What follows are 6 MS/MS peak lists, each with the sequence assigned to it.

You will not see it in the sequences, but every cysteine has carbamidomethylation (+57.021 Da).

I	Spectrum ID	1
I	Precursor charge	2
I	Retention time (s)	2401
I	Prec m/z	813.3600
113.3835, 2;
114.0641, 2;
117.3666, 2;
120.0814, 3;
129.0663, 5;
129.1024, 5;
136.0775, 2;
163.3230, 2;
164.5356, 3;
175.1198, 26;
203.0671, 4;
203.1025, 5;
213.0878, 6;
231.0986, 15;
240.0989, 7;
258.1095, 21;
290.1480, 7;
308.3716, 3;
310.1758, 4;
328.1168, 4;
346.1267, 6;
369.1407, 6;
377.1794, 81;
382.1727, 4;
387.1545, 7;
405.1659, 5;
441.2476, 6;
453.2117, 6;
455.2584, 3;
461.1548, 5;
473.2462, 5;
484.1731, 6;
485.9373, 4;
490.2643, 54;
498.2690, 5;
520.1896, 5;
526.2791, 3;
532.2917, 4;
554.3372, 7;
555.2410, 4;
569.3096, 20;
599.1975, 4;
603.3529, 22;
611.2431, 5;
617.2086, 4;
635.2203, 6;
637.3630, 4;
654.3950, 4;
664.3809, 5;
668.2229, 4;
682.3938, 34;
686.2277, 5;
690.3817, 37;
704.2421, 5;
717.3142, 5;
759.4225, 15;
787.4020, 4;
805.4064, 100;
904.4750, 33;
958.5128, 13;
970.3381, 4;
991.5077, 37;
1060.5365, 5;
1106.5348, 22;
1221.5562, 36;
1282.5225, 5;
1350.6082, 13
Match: SSTEDDSVDSLLSDR
Certainty: 0.99
Runners-up: n/a
Calculated monoisotopic mass: 1624.7064 Da
Protein: Rap guanine nucleotide exchange factor 5 (RAPGEF5, Q92565)
Measured neutral mass: 1624.705 Da
Assigned peaks:
175.1198,y1
290.1480,y2
377.1794,y3
490.2643,y4
603.3529,y5
690.3817,y6
805.4064,y7
904.4750,y8
991.5077,y9
1106.5348,y10
1221.5562,y11
1350.6082,y12
405.1659,b4
520.1896,b5
635.2203,b6
787.4020,y7-H2O
717.3142,y13-H2O 2+
258.1095,b3-H2O
387.1545,b4-H2O
617.2086,b6-H2O
704.2421,b7-H2O
203.0671,internal-DS
203.1025,internal-TE-CO
213.0878,internal-TE-H2O
231.0986,internal-TE
328.1168,internal-TED-H2O
346.1267,internal-TED
461.1548,internal-TEDD

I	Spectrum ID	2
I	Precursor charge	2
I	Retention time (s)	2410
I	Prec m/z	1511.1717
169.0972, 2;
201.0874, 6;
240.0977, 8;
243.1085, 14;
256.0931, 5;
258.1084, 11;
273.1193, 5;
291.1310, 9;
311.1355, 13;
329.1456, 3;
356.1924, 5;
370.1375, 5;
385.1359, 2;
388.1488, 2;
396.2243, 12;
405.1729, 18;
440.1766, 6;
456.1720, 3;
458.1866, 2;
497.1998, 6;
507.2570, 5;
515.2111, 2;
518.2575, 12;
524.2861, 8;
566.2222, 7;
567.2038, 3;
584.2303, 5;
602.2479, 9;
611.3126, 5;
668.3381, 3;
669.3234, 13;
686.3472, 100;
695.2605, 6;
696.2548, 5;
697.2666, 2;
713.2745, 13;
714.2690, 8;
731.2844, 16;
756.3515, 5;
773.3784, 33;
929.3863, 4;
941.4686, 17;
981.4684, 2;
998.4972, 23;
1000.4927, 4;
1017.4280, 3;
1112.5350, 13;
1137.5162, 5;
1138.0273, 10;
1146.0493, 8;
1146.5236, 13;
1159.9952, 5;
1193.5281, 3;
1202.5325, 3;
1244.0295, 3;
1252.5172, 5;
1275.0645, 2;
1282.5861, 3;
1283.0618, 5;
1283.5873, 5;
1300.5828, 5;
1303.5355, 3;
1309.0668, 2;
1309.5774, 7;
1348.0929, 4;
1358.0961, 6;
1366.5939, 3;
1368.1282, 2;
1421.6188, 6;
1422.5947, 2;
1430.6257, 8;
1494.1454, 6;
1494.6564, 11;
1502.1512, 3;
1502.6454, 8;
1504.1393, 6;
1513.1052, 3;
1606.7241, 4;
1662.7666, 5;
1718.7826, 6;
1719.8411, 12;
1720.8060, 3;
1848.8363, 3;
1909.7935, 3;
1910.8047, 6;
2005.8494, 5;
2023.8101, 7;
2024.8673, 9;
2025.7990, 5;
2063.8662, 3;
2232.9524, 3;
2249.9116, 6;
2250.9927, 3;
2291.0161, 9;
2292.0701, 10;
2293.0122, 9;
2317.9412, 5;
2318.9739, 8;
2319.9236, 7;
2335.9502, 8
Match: EQAEGSEPTSGTEGPEHSVNGPASPALNQGS
Certainty: 0.99
Runners-up: n/a
Calculated monoisotopic mass: 3020.3231 Da
Protein: Receptor-type tyrosine-protein phosphatase C (PTPRC, P08575)
Measured neutral mass: 3020.329 Da
Assigned peaks:
291.1310,y3
405.1729,y4
518.2575,y5
686.3472,y7
773.3784,y8
941.4686,y10
998.4972,y11
1112.5350,y12
1718.7826,y18
2291.0161,y24
1146.0493,y24 2+
1282.5861,y27 2+
258.1084,b2
329.1456,b3
458.1866,b4
515.2111,b5
602.2479,b6
731.2844,b7
929.3863,b9
1303.5355,b13
1909.7935,b19
2023.8101,b20
2335.9502,b24
1309.0668,b27 2+
273.1193,y3-H2O
388.1488,y4-NH3
668.3381,y7-H2O
669.3234,y7-NH3
756.3515,y8-NH3
981.4684,y11-NH3
1137.5162,y24-NH3 2+
240.0977,b2-H2O
311.1355,b3-H2O
440.1766,b4-H2O
497.1998,b5-H2O
584.2303,b6-H2O
713.2745,b7-H2O
714.2690,b7-NH3
2005.8494,b20-H2O
2063.8662,b21-NH3
2317.9412,b24-H2O
2318.9739,b24-NH3
1159.9952,b24-NH3 2+
1244.0295,b26-NH3 2+
1300.5828,b27-NH3 2+
1421.6188,b29-NH3 2+
1502.1512,parent-H2O 2+
1502.6454,parent-NH3 2+
169.0972,internal-PA
201.0874,internal-AE
243.1085,internal-NQ
356.1924,internal-LNQ
396.2243,internal-PALN
524.2861,internal-PALNQ
1138.0273,y24-NH3 2+ 13C
1309.5774,b27 2+ 13C

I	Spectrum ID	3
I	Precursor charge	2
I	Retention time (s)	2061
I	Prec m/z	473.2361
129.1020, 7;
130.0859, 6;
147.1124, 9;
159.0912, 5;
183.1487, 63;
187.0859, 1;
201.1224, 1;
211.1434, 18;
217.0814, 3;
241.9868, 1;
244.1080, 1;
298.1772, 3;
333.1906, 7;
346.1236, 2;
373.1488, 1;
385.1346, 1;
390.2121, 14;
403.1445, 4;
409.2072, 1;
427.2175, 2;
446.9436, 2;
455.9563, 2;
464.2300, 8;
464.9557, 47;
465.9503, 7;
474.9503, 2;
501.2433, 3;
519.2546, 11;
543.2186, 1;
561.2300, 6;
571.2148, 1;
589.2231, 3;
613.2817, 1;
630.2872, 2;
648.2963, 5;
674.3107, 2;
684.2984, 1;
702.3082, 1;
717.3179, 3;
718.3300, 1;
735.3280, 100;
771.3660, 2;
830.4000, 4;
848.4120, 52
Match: PLSEEGWK
Certainty: 0.99
Runners-up: n/a
Calculated monoisotopic mass: 944.4603 Da
Protein: Histone deacetylase 7 (HDAC7, Q8WUI4)
Measured neutral mass: 944.458 Da
Assigned peaks:
147.1124,y1
333.1906,y2
390.2121,y3
519.2546,y4
648.2963,y5
735.3280,y6
848.4120,y7
211.1434,b2
298.1772,b3
427.2175,b4
613.2817,b6
129.1020,y1-H2O
130.0859,y1-NH3
501.2433,y4-H2O
630.2872,y5-H2O
717.3179,y6-H2O
830.4000,y7-H2O
409.2072,b4-H2O
183.1487,a2
464.2300,parent-H2O 2+
201.1224,internal-LS
217.0814,internal-SE
244.1080,internal-GW
346.1236,internal-SEE
373.1488,internal-EGW
403.1445,internal-SEEG
159.0912,Imm-W

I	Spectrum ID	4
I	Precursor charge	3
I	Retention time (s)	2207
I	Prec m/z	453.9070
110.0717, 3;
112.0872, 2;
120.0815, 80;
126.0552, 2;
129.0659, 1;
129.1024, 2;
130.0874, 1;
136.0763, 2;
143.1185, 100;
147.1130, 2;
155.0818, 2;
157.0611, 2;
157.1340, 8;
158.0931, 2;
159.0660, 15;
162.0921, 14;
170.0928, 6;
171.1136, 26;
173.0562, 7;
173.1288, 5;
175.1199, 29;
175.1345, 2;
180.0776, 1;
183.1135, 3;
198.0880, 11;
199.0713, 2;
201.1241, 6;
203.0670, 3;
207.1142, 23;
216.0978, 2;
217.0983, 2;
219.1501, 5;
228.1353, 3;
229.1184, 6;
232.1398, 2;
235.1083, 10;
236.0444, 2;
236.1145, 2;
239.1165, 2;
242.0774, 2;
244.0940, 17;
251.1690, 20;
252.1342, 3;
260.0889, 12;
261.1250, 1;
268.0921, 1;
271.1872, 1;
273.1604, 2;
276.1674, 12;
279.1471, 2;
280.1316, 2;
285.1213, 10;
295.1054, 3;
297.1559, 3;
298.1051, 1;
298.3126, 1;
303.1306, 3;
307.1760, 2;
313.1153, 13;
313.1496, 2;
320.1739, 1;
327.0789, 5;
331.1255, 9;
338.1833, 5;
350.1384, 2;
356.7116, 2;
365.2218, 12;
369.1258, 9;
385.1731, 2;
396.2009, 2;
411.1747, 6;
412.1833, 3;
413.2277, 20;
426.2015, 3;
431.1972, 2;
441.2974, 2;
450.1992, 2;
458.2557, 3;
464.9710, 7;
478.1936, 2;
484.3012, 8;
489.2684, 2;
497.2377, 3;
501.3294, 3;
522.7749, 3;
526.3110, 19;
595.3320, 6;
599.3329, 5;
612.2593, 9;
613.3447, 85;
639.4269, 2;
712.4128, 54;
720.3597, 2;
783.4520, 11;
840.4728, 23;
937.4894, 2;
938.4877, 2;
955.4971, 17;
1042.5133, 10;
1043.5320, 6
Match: AVFSDGAVSLHTR
Certainty: 0.99
Runners-up: n/a
Calculated monoisotopic mass: 1358.6943 Da
Protein: Exosome complex component RRP4 (EXOSC2, Q13868)
Measured neutral mass: 1358.699 Da
Assigned peaks:
175.1199,y1
276.1674,y2
413.2277,y3
526.3110,y4
613.3447,y5
307.1760,y5 2+
712.4128,y6
356.7116,y6 2+
783.4520,y7
840.4728,y8
955.4971,y9
171.1136,b2
158.0931,y1-NH3
396.2009,y3-NH3
595.3320,y5-H2O
937.4894,y9-H2O
143.1185,a2
129.0659,internal-GA
173.0562,internal-DG
173.1288,internal-SL-CO
183.1135,internal-SL-H2O
201.1241,internal-SL
203.0670,internal-SD
207.1142,internal-FS-CO
217.0983,internal-FS-H2O
228.1353,internal-GAV
235.1083,internal-FS
239.1165,internal-HT
242.0774,internal-SDG-H2O
244.0940,internal-DGA
260.0889,internal-SDG
320.1739,internal-SLH-H2O
331.1255,internal-SDGA
338.1833,internal-SLH
350.1384,internal-FSD
110.0717,Imm-H
112.0872,Imm-R-NH3
120.0815,Imm-F
236.1145,internal-FS 13C
938.4877,y9-H2O 13C

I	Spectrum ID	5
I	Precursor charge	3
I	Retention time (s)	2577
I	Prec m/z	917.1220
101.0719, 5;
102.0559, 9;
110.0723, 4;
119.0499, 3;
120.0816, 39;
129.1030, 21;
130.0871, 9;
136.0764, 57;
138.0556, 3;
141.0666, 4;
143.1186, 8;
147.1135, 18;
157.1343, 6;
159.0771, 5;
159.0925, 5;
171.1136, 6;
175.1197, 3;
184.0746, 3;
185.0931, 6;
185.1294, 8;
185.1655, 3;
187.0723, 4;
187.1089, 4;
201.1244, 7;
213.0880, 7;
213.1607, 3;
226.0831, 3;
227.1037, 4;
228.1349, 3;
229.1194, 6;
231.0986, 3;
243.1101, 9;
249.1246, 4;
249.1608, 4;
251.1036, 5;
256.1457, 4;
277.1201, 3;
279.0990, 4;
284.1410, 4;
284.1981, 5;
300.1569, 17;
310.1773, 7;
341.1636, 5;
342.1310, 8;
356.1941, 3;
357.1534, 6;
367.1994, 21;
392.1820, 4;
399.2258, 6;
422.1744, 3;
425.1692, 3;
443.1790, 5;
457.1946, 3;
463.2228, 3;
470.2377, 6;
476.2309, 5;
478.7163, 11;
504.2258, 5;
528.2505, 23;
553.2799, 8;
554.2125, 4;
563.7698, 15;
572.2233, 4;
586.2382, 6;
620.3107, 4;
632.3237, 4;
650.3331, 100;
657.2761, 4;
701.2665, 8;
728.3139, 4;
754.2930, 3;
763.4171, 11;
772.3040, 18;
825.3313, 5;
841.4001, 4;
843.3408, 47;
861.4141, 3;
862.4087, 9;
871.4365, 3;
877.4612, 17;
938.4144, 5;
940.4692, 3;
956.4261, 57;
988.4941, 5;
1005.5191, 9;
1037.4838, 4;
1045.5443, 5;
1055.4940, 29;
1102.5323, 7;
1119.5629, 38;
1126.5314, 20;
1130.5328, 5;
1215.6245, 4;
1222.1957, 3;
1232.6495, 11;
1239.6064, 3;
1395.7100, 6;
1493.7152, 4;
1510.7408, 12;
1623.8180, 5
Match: DPETEEAALVAIDYINQNLPWGYK
Certainty: 0.98
Runners-up: n/a
Calculated monoisotopic mass: 2748.3283 Da
Protein: Alpha-2-HS-glycoprotein (AHSG, P02765)
Measured neutral mass: 2748.344 Da
Assigned peaks:
147.1135,y1
310.1773,y2
367.1994,y3
553.2799,y4
650.3331,y5
763.4171,y6
877.4612,y7
1005.5191,y8
1119.5629,y9
1232.6495,y10
1395.7100,y11
1510.7408,y12
1623.8180,y13
213.0880,b2
342.1310,b3
443.1790,b4
572.2233,b5
701.2665,b6
772.3040,b7
843.3408,b8
956.4261,b9
1055.4940,b10
1126.5314,b11
1239.6064,b12
129.1030,y1-H2O
130.0871,y1-NH3
988.4941,y8-NH3
1102.5323,y9-NH3
1215.6245,y10-NH3
1493.7152,y12-NH3
425.1692,b4-H2O
554.2125,b5-H2O
754.2930,b7-H2O
825.3313,b8-H2O
938.4144,b9-H2O
1037.4838,b10-H2O
185.0931,a2
143.1186,internal-VA-CO
157.1343,internal-AL-CO
171.1136,internal-VA
185.1294,internal-AL
185.1655,internal-LV-CO
201.1244,internal-ID-CO
213.1607,internal-LV
227.1037,internal-PE
228.1349,internal-IN
229.1194,internal-ID
231.0986,internal-ET
243.1101,internal-NQ
251.1036,internal-DY-CO
256.1457,internal-PW-CO
279.0990,internal-DY
284.1410,internal-PW
284.1981,internal-ALV
300.1569,internal-AID
341.1636,internal-PWG
356.1941,internal-INQ
357.1534,internal-NQN
392.1820,internal-IDY
399.2258,internal-VAID
457.1946,internal-PETE
463.2228,internal-AIDY
470.2377,internal-INQN
504.2258,internal-PWGY
586.2382,internal-PETEE
657.2761,internal-PETEEA
101.0719,Imm-Q
102.0559,Imm-E
136.0764,Imm-Y
159.0925,Imm-W

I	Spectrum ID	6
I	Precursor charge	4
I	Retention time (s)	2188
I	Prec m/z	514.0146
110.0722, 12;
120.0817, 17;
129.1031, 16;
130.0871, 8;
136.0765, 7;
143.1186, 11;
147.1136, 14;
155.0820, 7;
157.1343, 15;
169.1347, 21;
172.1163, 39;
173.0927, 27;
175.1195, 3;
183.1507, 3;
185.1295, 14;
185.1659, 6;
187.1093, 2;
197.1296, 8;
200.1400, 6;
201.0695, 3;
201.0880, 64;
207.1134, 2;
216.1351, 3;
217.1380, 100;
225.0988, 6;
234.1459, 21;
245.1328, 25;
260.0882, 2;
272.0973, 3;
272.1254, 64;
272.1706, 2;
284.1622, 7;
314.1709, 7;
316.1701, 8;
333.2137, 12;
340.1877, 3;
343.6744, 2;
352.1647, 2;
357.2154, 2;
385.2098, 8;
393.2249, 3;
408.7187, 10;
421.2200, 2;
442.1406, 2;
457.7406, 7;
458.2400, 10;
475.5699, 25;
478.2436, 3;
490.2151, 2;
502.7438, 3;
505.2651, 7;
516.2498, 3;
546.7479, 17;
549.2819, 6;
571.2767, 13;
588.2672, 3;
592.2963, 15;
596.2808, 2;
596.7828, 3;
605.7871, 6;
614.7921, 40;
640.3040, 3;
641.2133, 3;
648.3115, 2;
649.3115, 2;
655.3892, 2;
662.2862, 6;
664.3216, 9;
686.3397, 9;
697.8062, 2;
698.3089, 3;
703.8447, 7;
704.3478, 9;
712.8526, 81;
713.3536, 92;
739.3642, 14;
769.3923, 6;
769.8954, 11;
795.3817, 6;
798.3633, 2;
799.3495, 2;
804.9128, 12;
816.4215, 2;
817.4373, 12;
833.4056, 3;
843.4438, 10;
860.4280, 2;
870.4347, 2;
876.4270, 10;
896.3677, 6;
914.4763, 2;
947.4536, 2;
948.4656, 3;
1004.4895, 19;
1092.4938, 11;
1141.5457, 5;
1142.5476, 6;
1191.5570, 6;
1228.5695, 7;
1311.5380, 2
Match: MLAEALPVSHGAHFSGDVSK
Certainty: 0.99
Runners-up: n/a
Calculated monoisotopic mass: 2052.0099 Da
Protein: Exportin-T (XPOT, O43592)
Measured neutral mass: 2052.029 Da
Assigned peaks:
147.1136,y1
234.1459,y2
333.2137,y3
505.2651,y5
592.2963,y6
739.3642,y7
876.4270,y8
947.4536,y9
1004.4895,y10
502.7438,y10 2+
1141.5457,y11
571.2767,y11 2+
1228.5695,y12
614.7921,y12 2+
664.3216,y13 2+
712.8526,y14 2+
475.5699,y14 3+
769.3923,y15 2+
804.9128,y16 2+
245.1328,b2
316.1701,b3
516.2498,b5
129.1031,y1-H2O
130.0871,y1-NH3
216.1351,y2-H2O
605.7871,y12-H2O 2+
703.8447,y14-H2O 2+
704.3478,y14-NH3 2+
860.4280,y17-H2O 2+
217.1380,a2
157.1343,internal-LA-CO
169.1347,internal-PV-CO
173.0927,internal-AE-CO
185.1295,internal-LA
187.1093,internal-VS
197.1296,internal-PV
201.0880,internal-AE
225.0988,internal-SH
260.0882,internal-SGD
272.1254,internal-AEA
284.1622,internal-PVS
314.1709,internal-LAE
385.2098,internal-LAEA
421.2200,internal-PVSH
478.2436,internal-PVSHG
549.2819,internal-PVSHGA
110.0722,Imm-H
120.0817,Imm-F
713.3536,y14 2+ 13C
769.8954,y15 2+ 13C
1142.5476,y11 13C

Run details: The sample analysed here came from Homo sapiens. Peptides were fragmented with HCD.